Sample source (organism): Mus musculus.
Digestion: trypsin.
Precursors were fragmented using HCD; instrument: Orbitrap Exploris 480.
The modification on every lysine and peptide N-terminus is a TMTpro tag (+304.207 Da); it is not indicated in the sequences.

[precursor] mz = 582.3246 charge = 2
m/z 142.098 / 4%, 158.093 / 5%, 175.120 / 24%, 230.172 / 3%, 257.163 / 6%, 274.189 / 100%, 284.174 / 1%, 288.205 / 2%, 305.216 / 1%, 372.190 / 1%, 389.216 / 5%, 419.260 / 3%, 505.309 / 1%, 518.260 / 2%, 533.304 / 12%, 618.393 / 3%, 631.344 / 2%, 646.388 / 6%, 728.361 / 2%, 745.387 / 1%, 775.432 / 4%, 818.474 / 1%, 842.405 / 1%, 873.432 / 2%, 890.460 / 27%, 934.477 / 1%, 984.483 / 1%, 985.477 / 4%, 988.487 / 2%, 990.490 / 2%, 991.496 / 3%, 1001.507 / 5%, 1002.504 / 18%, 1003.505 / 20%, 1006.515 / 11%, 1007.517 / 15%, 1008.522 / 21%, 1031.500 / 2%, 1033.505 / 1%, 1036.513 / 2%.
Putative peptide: NNIEDVR, probability 99%
PTMs: only the fixed ones; Molecular formula: C42[13C]7H83N13[15N]2O17; Matched intensity: 63%; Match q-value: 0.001; Source protein: Cyclin-G-associated kinase (Gak, Q99KY4); Position in protein: 431-437; Organism: Mus musculus; Residues whose order the peaks leave open: none
Identified fragments: 175.12: y1; 274.19: y2; 389.22: y3; 518.26: y4; 631.34: y5; 745.39: y6; 419.26: b1; 533.30: b2; 646.39: b3; 775.43: b4; 890.46: b5; 158.09: y1-NH3; 257.16: y2-NH3; 372.19: y3-NH3; 728.36: y6-NH3; 873.43: b5-NH3; 505.31: a2; 618.39: a3; 305.22: whole tag